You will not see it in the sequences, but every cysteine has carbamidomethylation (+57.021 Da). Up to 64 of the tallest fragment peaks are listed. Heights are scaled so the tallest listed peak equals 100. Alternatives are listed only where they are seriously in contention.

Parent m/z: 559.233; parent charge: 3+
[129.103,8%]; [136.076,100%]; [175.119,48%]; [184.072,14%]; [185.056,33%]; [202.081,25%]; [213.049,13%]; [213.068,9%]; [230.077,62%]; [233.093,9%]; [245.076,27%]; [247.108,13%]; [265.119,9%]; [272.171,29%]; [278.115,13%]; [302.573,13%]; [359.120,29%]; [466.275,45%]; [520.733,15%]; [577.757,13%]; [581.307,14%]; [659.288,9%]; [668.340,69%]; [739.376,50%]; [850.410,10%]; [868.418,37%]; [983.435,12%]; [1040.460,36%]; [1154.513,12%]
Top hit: NDEYNGDEASDYKR (0.99)
Elemental formula: C68H98N20O30 | Theoretical neutral mass: 1674.6758 Da | Intensity explained: 82% | Cleavages seen: 11 of 13
Annotated peaks:
imm(Y)	136.076
y_1	175.119
a_2	202.081
b_2-NH3	213.049
b_2	230.077
DE internal	245.076
YN internal	278.115
b_3	359.120
y_3	466.275
y_9++	520.733
y_10++	577.757
y_4	581.307
y_11++	659.288
y_5	668.340
y_6	739.376
y_7-H2O	850.410
y_7	868.418
y_8	983.435
y_9	1040.460
y_10	1154.513

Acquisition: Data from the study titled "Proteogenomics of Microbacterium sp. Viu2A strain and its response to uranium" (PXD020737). Sampled organism(s): Microbacterium sp. The sample: strain: Viu2A. Proteins were subjected to digestion with trypsin. Instrument = Q Exactive HF.